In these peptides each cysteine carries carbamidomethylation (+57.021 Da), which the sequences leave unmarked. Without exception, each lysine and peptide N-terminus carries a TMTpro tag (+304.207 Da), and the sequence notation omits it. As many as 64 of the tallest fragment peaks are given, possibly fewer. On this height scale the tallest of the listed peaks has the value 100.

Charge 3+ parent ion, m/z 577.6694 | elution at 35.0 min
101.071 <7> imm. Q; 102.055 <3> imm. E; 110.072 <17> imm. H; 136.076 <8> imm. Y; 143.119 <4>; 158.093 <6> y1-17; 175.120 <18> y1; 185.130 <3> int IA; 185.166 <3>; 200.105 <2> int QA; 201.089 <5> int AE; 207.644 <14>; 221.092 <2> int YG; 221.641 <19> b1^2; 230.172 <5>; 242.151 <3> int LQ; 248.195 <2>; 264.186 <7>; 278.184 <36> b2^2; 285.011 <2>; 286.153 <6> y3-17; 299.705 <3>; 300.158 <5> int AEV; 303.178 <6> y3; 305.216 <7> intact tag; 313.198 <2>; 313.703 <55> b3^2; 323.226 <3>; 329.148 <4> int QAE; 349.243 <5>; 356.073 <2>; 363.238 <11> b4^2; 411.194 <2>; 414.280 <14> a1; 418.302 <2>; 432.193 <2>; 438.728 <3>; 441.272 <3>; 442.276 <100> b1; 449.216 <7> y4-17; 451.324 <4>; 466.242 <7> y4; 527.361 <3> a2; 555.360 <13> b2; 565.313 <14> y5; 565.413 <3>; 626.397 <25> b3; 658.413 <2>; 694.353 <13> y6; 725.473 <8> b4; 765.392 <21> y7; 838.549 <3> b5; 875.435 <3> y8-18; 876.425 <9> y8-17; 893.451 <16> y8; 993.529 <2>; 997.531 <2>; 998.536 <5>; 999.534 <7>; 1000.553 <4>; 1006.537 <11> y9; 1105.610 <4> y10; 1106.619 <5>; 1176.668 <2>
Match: HIAVLQAEVYGAR
Confidence in the match: 0.99
Competing matches: none
Error: +3.7 ppm
From protein: Golgi-associated PDZ and coiled-coil motif-containing protein (Gopc, Q8BH60)
Taxon: Mus musculus
Precursor neutral mass: 1729.986 Da
Order taken from the database: G11-A12

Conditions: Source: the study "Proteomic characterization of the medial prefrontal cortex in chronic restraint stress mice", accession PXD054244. Organism: Mus musculus. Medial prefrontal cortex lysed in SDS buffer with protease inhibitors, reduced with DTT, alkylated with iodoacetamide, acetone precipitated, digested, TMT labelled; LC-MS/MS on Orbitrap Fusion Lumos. The protease here was trypsin. MS used: Orbitrap Fusion Lumos.